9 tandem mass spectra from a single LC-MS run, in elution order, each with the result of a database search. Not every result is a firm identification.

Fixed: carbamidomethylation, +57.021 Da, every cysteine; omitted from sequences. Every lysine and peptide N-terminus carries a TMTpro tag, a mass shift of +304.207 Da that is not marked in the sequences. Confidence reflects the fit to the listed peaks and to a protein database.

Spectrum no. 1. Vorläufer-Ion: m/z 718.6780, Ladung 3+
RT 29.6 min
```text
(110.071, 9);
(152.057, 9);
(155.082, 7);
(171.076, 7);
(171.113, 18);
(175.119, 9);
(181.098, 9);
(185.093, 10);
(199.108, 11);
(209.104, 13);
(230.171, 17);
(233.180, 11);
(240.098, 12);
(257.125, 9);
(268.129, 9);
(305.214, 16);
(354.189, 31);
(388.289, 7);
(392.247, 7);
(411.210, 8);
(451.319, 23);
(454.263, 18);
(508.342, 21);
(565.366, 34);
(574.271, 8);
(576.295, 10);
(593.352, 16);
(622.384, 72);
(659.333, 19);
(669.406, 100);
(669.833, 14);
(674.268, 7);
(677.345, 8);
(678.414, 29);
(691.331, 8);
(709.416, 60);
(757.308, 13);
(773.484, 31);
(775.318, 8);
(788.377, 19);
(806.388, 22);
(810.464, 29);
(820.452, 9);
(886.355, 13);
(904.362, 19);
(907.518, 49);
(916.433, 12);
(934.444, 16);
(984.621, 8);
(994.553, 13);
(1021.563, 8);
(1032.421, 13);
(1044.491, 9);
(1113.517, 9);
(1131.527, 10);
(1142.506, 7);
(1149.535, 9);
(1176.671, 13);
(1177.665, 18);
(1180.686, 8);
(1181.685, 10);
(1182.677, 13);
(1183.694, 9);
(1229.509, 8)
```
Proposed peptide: SS(ph)DTEQQSPTSGGGK
Estimated confidence: 0.98
Mods: phosphorylation on S2
Chemical formula: C72[13C]14H143N20[15N]4O37P
Order not fixed by the main ion series: S2-D3
Assignments:
- 622.384: y4
- 709.416: y5
- 907.518: y7
- 565.366: y3
- 810.464: y6
- 451.319: y1
- 806.388: b5-H3PO4
- 508.342: y2
- 904.362: b5
- 454.263: y7++
- 171.113: int. PT-CO
- 934.444: b6-H3PO4
- 305.214: intact tag
- 1032.421: b6
- 757.308: b4-H2O
- 994.553: y8
- 886.355: b5-H2O
- 199.108: int. PT
- 185.093: int. SP
- 576.295: b3-H3PO4
- 1149.535: b8-H3PO4
- 181.098: int. PT-H2O
- 257.125: int. QQ
- 1229.509: b8-H2O
- 775.318: b4
- 677.345: b4-H3PO4
- 674.268: b3
- 392.247: b1

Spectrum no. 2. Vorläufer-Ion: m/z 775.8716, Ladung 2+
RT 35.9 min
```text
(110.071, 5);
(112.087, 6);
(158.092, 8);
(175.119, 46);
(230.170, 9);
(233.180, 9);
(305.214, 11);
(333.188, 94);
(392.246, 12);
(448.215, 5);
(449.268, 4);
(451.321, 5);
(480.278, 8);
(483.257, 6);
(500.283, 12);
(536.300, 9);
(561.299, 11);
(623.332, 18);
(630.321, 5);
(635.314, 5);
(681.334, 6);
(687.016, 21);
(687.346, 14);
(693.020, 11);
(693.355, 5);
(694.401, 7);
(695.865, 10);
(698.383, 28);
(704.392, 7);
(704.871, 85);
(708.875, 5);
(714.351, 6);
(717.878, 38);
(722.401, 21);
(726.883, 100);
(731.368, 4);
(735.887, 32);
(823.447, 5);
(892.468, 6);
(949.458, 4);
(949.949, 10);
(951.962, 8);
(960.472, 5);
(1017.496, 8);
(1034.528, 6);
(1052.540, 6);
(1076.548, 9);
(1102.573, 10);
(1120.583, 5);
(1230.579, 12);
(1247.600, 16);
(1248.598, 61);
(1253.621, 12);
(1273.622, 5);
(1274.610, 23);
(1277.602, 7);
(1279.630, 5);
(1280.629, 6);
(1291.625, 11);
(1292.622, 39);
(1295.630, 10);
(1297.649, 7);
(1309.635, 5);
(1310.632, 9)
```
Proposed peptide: SGSSVTS(ph)LDGTR
Estimated confidence: 0.99
Mods: phosphorylation on S7
Chemical formula: C53[13C]7H105N16[15N]2O27P
Order not fixed by the main ion series: G10-T11
Assignments:
- 726.883: precursor-H3PO4++
- 333.188: y3
- 175.119: y1
- 722.401: b5
- 623.332: b4
- 392.246: b1
- 561.299: y5
- 305.214: intact tag
- 536.300: b3
- 158.092: y1-NH3
- 694.401: a5
- 704.392: b5-H2O
- 892.468: b7-H3PO4
- 112.087: immonium R-NH3
- 630.321: y6-H3PO4
- 1120.583: b9-H3PO4
- 448.215: y4
- 823.447: b6
- 731.368: y7-H3PO4
- 449.268: b2

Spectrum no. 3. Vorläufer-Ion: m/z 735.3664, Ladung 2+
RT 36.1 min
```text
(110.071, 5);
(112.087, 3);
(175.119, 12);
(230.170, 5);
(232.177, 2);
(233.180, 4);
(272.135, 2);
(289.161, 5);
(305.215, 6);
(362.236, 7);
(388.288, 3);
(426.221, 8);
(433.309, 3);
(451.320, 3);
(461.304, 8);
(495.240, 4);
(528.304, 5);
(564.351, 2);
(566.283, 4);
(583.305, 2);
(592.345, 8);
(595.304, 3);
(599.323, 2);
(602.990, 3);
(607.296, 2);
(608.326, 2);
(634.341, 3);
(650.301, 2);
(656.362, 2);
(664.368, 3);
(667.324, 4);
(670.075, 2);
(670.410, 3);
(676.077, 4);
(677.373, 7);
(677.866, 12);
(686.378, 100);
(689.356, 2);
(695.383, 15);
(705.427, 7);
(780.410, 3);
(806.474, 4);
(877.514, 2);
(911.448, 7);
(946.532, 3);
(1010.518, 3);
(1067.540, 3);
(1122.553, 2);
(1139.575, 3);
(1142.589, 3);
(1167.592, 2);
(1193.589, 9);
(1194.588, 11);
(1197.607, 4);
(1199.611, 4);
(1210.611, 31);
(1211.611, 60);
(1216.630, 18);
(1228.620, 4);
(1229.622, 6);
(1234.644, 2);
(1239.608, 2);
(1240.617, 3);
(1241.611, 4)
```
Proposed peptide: GVMITAS(ph)HNR
Estimated confidence: 0.99
Mods: phosphorylation on S7
Chemical formula: C52[13C]7H102N17[15N]2O20PS
Order not fixed by the main ion series: none
Assignments:
- 686.378: precursor-H3PO4++
- 175.119: y1
- 592.345: b3
- 426.221: y3
- 461.304: b2
- 362.236: b1
- 911.448: y8-H3PO4
- 705.427: b4
- 305.215: intact tag
- 110.071: immonium H
- 289.161: y2
- 806.474: b5
- 495.240: y4-H3PO4
- 667.324: y6-H3PO4
- 566.283: y5-H3PO4
- 1010.518: y9-H3PO4
- 780.410: y7-H3PO4
- 112.087: immonium R-NH3
- 946.532: b7-H3PO4
- 433.309: a2
- 877.514: b6
- 599.323: b9-H3PO4++
- 564.351: a3
- 272.135: y2-NH3

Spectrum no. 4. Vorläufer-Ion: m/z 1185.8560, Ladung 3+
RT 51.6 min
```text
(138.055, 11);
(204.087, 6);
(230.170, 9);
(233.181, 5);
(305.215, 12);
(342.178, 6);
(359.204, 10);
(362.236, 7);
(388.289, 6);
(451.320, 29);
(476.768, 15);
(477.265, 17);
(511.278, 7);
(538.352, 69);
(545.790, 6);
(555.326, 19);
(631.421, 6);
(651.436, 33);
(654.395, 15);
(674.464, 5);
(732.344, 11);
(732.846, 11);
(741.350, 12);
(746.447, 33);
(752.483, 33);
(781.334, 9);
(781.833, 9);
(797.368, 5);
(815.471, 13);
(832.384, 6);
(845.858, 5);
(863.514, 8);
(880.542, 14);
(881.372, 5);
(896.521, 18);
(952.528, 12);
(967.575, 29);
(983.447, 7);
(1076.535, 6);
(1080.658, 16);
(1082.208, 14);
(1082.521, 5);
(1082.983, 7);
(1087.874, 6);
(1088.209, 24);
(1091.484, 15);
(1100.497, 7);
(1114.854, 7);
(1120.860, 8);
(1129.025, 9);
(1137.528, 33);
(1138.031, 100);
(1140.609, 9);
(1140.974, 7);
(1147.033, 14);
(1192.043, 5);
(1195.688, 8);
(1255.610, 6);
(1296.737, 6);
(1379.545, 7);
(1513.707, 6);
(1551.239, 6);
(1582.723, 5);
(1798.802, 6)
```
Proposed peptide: GLRDS(ph)HSS(ph)EEDEAS(ph)SQTDLSQTISK
Estimated confidence: 0.25
Close rivals: GLRDS(ph)HSS(ph)EEDEASS(ph)QTDLSQTISK 0.20; GLRDS(ph)HSSEEDEAS(ph)S(ph)QTDLSQTISK 0.20; GLRDS(ph)HS(ph)S(ph)EEDEASSQTDLSQTISK 0.10; another sequence or form 0.25
Localization is not certain.
Assignments for the leading candidate:
- 538.352: y2
- 752.483: y4
- 1137.528: b7
- 746.447: b4
- 651.436: y3
- 451.320: y1
- 967.575: y6
- 1080.658: y7
- 476.768: b6-H3PO4++
- 880.542: y5
- 815.471: b5-H3PO4
- 952.528: b6-H3PO4
- 305.215: intact tag
- 863.514: y5-NH3
- 1195.688: y8
- 362.236: b1
- 631.421: b3
- 1296.737: y9

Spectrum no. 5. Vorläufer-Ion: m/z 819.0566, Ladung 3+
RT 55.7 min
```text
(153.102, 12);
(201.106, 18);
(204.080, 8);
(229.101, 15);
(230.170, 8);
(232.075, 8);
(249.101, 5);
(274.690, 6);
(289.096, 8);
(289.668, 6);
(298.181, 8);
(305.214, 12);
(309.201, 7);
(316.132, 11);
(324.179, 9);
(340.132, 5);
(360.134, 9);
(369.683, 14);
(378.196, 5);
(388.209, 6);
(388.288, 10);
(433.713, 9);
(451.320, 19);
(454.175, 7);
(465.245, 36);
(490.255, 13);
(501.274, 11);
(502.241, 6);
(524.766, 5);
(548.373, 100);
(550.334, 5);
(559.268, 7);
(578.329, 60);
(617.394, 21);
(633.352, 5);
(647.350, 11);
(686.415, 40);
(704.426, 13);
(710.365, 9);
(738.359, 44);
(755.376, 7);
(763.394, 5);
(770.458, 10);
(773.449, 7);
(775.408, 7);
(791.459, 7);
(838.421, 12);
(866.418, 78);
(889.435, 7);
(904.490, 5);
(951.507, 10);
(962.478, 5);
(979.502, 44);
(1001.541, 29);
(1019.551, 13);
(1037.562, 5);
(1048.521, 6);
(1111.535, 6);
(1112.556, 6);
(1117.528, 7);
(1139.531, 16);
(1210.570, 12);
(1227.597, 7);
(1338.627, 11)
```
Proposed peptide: CLCQLCAQPMSSS(ph)PK
Estimated confidence: 0.98
Mods: phosphorylation on S13
Chemical formula: C86[13C]14H170N23[15N]4O33PS4
Order not fixed by the main ion series: P9-M10, S11-S13
Assignments:
- 548.373: y2
- 866.418: b4
- 578.329: b2
- 979.502: b5
- 738.359: b3
- 465.245: b1
- 617.394: y3-H3PO4
- 451.320: y1
- 201.106: int. PM-CO
- 1139.531: b6
- 229.101: int. PM
- 1019.551: y7-H3PO4
- 704.426: y4-H3PO4
- 838.421: a4
- 305.214: intact tag
- 1210.570: b7
- 1338.627: b8
- 316.132: int. PMS
- 951.507: a5
- 360.134: int. CAQ
- 710.365: a3
- 289.096: int. CQ
- 232.075: int. CA
- 204.080: int. CA-CO
- 791.459: y5-H3PO4
- 1117.528: y7
- 889.435: y5
- 559.268: y7++
- 309.201: y3-H3PO4++
- 274.690: y2++
- 1111.535: a6
- 550.334: a2
- 962.478: b5-NH3

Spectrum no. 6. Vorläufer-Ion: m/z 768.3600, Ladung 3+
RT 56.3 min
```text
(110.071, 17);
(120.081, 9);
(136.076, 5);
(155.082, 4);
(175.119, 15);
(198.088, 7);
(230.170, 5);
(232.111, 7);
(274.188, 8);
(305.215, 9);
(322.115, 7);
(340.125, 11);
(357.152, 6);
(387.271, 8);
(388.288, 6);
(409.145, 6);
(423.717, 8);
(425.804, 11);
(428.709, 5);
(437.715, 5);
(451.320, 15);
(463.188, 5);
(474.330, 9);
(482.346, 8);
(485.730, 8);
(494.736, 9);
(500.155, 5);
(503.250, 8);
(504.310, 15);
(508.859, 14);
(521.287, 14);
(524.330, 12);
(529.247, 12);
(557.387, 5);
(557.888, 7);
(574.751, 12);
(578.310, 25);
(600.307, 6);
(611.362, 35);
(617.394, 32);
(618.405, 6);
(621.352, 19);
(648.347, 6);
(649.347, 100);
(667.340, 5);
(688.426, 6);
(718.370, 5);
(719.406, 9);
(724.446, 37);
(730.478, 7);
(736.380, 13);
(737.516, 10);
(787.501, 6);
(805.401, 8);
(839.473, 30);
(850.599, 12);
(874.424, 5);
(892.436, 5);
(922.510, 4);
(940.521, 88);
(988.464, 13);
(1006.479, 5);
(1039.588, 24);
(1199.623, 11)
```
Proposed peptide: TDGASS(ph)SNCVTDISHLVR
Estimated confidence: 0.55
Close rivals: TDGASSS(ph)NCVTDISHLVR 0.45
Localization is not certain.
Assignments for the leading candidate:
- 649.347: b4
- 940.521: y8
- 724.446: y6
- 611.362: y5
- 839.473: y7
- 578.310: b3
- 1039.588: y9
- 621.352: a4
- 110.071: immonium H
- 175.119: y1
- 521.287: b2
- 736.380: b5
- 524.330: y4
- 1199.623: y10
- 305.215: intact tag
- 805.401: b6-H3PO4
- 387.271: y3
- 274.188: y2
- 600.307: y10++
- 1006.479: b8-H3PO4
- 718.370: b5-H2O
- 892.436: b7-H3PO4
- 922.510: y8-H2O

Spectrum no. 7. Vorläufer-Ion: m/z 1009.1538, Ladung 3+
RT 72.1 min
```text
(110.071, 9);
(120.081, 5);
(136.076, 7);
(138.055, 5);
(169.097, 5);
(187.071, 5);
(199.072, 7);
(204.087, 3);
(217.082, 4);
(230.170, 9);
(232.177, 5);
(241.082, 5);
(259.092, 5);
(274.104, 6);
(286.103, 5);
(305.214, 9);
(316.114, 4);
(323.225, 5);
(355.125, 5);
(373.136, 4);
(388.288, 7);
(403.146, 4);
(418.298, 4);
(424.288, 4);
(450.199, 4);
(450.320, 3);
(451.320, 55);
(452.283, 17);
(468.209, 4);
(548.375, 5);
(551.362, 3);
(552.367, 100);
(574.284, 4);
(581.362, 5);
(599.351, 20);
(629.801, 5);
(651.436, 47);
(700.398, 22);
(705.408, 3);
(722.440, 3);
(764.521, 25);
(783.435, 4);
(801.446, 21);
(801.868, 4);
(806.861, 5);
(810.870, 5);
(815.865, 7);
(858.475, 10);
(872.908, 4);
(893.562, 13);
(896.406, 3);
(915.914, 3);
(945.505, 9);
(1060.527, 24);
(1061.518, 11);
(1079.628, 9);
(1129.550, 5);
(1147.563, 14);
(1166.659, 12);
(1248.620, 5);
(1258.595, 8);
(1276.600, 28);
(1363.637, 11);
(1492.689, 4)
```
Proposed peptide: FFTTGSDSESESS(ph)LSGEELVTK
Estimated confidence: 0.50
Close rivals: FFTTGSDSESES(ph)SLSGEELVTK 0.45
Localization is not certain.
Assignments for the leading candidate:
- 552.367: y2
- 451.320: y1
- 651.436: y3
- 1276.600: b9
- 764.521: y4
- 1060.527: b7
- 700.398: b3
- 801.446: b4
- 599.351: b2
- 452.283: b1
- 1147.563: b8
- 893.562: y5
- 1166.659: y8
- 1363.637: b10
- 858.475: b5
- 945.505: b6
- 1079.628: y7
- 305.214: intact tag
- 1258.595: b9-H2O
- 199.072: int. SE-H2O
- 274.104: int. SGE
- 241.082: int. EE-H2O
- 187.071: int. GE
- 120.081: immonium F
- 259.092: int. EE
- 1129.550: b8-H2O
- 403.146: int. SGEE
- 316.114: int. GEE
- 1492.689: b11
- 783.435: b4-H2O
- 217.082: int. SE
- 424.288: a1

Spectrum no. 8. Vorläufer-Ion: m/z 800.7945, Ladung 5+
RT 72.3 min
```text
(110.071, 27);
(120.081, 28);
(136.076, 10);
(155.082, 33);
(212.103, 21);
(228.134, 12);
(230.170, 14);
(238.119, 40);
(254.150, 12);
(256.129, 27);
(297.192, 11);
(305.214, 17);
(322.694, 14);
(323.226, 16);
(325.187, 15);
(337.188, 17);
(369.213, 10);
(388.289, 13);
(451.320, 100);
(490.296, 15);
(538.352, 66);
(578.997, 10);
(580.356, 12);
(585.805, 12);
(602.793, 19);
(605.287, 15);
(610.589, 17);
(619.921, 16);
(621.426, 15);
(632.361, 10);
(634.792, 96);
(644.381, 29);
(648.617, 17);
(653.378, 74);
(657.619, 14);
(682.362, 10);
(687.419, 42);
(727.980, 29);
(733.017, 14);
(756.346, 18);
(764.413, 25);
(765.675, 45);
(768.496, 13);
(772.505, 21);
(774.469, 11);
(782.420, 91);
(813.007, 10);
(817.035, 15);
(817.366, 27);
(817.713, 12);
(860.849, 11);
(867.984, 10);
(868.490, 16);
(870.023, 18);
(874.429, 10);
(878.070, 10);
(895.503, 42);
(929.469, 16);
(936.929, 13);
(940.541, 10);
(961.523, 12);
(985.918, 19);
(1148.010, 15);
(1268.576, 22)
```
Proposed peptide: RNS(ph)PM(ox)AQT(ph)PPCHLPNIPGVTSPGTLIEDSK with an M+1 precursor
Estimated confidence: 0.90
Mods: phosphorylation on S3, oxidation on M5 and phosphorylation on T8
Chemical formula: C153[13C]14H276N42[15N]4O58P2S2
Order not fixed by the main ion series: R1-C11, P14-N15, P17-G18, V19-S21, P22-L25
Assignments:
- 451.320: y1
- 634.792: b8-H3PO4++
- 782.420: y4
- 653.378: y3
- 538.352: y2
- 765.675: b16+++
- 895.503: y5
- 238.119: int. PGT-H2O
- 155.082: int. PG
- 727.980: b15+++
- 644.381: b3-H3PO4
- 110.071: immonium H
- 256.129: int. PGT
- 817.366: b18+++ iso1
- 764.413: y4-H2O
- 1268.576: b8-H3PO4
- 212.103: int. PN
- 985.918: b13++
- 305.214: intact tag
- 619.921: b12+++
- 605.287: int. PPCHL
- 1148.010: b16++
- 325.187: int. LPN
- 817.035: b18+++
- 322.694: b3-H3PO4++
- 657.619: b13+++
- 936.929: b13-H3PO4++
- 228.134: int. NI
- 254.150: int. PGV
- 860.849: b11++
- 632.361: y9++
- 369.213: int. PGTL

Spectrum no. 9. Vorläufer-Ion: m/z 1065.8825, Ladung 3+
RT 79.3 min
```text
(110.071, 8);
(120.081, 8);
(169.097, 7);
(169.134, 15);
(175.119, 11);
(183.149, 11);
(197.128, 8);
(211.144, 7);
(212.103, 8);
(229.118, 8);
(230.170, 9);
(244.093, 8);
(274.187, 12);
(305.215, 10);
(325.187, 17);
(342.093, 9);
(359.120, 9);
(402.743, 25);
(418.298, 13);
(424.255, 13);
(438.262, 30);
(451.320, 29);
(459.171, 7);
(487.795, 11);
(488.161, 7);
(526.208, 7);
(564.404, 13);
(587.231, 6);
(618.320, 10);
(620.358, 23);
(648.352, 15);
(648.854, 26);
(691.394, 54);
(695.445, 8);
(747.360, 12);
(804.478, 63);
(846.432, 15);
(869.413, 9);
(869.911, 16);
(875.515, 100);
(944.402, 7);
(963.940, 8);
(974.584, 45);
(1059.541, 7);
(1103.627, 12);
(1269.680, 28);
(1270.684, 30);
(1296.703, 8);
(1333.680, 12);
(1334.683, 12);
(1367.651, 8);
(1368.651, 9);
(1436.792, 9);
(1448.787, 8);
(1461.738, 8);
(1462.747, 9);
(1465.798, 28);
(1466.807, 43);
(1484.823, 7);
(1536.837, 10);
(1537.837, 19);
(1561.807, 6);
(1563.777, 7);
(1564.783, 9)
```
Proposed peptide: LSDALAVEDDQVAPVPLNVVETSSS(ph)VR with an M+1 precursor
Estimated confidence: 0.40
Close rivals: LSDALAVEDDQVAPVPLNVVETS(ph)SSVR with an M+1 precursor 0.25; LSDALAVEDDQVAPVPLNVVETSS(ph)SVR with an M+1 precursor 0.15; LSDALAVEDDQVAPVPLNVVET(ph)SSSVR with an M+1 precursor 0.15
Localization is not certain.
Assignments for the leading candidate:
- 875.515: b6
- 804.478: b5
- 691.394: b4
- 974.584: b7
- 1466.807: y14-H3PO4 iso1
- 1270.684: y12-H3PO4 iso1
- 1465.798: y14-H3PO4
- 1269.680: y12-H3PO4
- 620.358: b3
- 1537.837: y15-H3PO4 iso1
- 325.187: int. PLN
- 169.134: int. PV-CO
- 846.432: y8-H3PO4
- 424.255: int. VPLN
- 418.298: b1
- 274.187: y2
- 1103.627: b8
- 1334.683: b10 iso1
- 1333.680: b10
- 747.360: y7-H3PO4
- 175.119: y1
- 183.149: int. PL-CO
- 1536.837: y15-H3PO4
- 618.320: y6-H3PO4
- 305.215: intact tag
- 1368.651: y12 iso1
- 359.120: int. DDQ
- 1462.747: b11 iso1
- 1564.783: y14 iso1
- 229.118: int. VE
- 244.093: int. DQ
- 1367.651: y12
- 197.128: int. PV
- 1461.738: b11
- 169.097: int. AP
- 459.171: int. VEDD
- 1059.541: precursor-H2O+++
- 211.144: int. PL
- 488.161: int. EDDQ
- 1563.777: y14
- 944.402: y8

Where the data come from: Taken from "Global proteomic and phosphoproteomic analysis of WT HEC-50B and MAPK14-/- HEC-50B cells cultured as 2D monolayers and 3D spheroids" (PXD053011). Material from Homo sapiens was analysed. The peptides come from proteins digested with trypsin. Spectra from Orbitrap Exploris 480, fragmentation method HCD.